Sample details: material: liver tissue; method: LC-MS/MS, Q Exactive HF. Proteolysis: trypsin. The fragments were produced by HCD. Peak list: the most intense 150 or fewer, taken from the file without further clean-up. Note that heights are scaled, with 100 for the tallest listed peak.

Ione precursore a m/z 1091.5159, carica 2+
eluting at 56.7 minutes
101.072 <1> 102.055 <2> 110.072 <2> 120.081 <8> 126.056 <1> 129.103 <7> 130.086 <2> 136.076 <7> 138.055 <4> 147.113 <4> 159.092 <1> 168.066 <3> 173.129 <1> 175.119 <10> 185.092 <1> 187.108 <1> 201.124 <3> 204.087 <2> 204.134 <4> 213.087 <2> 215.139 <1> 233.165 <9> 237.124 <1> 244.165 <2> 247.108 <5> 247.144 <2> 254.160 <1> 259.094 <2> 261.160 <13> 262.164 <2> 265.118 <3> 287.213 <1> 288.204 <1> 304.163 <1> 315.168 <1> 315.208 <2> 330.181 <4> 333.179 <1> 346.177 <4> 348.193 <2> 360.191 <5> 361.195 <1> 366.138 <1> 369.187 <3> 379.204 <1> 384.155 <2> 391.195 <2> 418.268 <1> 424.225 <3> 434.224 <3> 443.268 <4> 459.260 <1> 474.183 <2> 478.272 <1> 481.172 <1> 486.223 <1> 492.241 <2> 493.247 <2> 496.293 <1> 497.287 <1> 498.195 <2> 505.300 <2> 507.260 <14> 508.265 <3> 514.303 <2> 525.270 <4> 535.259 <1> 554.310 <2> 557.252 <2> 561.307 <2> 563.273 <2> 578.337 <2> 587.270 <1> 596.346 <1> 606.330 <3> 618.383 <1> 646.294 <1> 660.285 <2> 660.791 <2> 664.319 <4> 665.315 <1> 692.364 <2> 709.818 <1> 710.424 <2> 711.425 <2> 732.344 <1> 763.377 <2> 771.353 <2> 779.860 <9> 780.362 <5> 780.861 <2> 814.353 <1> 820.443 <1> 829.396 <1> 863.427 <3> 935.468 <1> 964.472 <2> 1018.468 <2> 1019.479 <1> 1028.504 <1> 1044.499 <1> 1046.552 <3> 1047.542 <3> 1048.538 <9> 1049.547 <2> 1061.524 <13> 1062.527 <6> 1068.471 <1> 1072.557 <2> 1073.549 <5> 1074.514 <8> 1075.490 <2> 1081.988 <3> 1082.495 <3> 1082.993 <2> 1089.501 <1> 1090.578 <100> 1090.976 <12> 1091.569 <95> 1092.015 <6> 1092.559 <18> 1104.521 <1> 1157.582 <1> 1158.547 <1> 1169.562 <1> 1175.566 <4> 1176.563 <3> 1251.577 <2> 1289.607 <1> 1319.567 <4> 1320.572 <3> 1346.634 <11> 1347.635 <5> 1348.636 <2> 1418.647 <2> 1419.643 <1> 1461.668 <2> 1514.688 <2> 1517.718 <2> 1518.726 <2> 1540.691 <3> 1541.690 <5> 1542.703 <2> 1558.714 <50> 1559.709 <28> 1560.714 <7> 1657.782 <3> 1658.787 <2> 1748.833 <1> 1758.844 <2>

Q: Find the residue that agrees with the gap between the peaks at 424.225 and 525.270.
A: Gap of 101.045 observed, consistent with residue mass 101.048 for threonine (T).

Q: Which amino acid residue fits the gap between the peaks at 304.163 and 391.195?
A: Gap: 87.032 | Match: serine (S) | Residue mass: 87.032

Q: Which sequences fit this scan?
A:
1. FLYTVPN(+0.98)GNNPTGNSLTSER: 90%

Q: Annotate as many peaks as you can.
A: E immonium 102.06; F immonium 120.08; Y immonium 136.08; internal TV-CO 173.13; y1 175.12; internal PN(+0.98)-CO 185.09; internal TV 201.12; internal PN(+0.98) 213.09; internal LT 215.14; a2 233.17; internal YT-CO 237.12; internal YT-H2O 247.11; b2 261.16; b2 isotope 262.16; internal YT 265.12; y2 304.16; internal NSL 315.17; internal PN(+0.98)GN 384.16; y3 391.20; b3 424.23; y4 492.24; internal PN(+0.98)GNN 498.20; b4-H2O 507.26; b4-H2O isotope 508.27; b4 525.27; b5-H2O 606.33; y6 692.36; y15-NH3^2+ 771.35; y15^2+ 779.86; y15^2+ isotope 780.36; y15^2+ 2nd isotope 780.86; y16^2+ 829.40; y8 863.43; y9 964.47; y10-NH3 1044.50; y10 1061.52; y10 isotope 1062.53; y11-NH3 1158.55; y11 1175.57; y11 isotope 1176.56; y12 1289.61; y13 1346.63; y13 isotope 1347.64; y13 2nd isotope 1348.64; y14 1461.67; y15-H2O 1540.69; y15-NH3 1541.69; y15-NH3 isotope 1542.70; y15 1558.71; y15 isotope 1559.71; y15 2nd isotope 1560.71; y16 1657.78; y16 isotope 1658.79; y17 1758.84

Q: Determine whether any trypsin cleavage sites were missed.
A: Count: 0.

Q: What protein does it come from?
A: Kynurenine/alpha-aminoadipate aminotransferase, mitochondrial (AADAT, Q8N5Z0), residues 193 to 212.

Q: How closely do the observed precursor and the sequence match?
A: The calculated m/z is 1091.5242, so the error is -7.6 ppm.

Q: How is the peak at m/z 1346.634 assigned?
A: The ion at m/z 1346.634 is y13, corresponding to the last 13 residues (GNNPTGNSLTSER), charge 1+.